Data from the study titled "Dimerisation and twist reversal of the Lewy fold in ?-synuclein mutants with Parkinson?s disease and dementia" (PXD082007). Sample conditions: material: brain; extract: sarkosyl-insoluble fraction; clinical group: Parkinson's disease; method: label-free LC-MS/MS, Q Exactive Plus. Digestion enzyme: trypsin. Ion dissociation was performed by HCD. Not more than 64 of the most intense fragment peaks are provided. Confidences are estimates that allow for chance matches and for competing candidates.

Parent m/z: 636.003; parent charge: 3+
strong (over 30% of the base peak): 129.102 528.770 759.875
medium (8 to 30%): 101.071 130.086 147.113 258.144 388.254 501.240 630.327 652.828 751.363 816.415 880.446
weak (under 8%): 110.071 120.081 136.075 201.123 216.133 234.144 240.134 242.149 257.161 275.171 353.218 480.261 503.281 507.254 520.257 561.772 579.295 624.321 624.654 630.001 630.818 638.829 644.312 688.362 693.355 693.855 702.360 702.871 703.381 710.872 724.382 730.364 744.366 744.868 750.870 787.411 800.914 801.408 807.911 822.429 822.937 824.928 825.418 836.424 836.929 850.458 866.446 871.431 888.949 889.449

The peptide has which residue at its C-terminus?
Residue: lysine (K).

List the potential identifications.
LRRQHSYDTFVDLQK
Chance of being right: 0.99

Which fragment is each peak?
y1 (147.11); y2 (275.17); y3 (388.25); y4 (503.28); y7 (850.46); b8(2+) (528.77); b9(2+) (579.30); b10(2+) (652.83); b11(2+) (702.36); b12(2+) (759.88); b13(2+) (816.42); b14(2+) (880.45); y1-18 (129.10); y1-17 (130.09); y2-18 (257.16); y2-17 (258.14); b8-17(2+) (520.26); b10-17(2+) (644.31); b11-18(2+) (693.36); b11-17(2+) (693.86); b12-18(2+) (750.87); b12-17(2+) (751.36); b13-17(2+) (807.91); precursor-18(3+) (630.00); precursor-17(3+) (630.33); int. LQ (242.15); imm Q (101.07); imm H (110.07); imm F (120.08); imm Y (136.08)

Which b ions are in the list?
b8, b9, b10, b11, b12, b13 and b14.

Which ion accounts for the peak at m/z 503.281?
At m/z 503.281 the ion is y4, which denotes the last 4 residues (DLQK), charge 1+.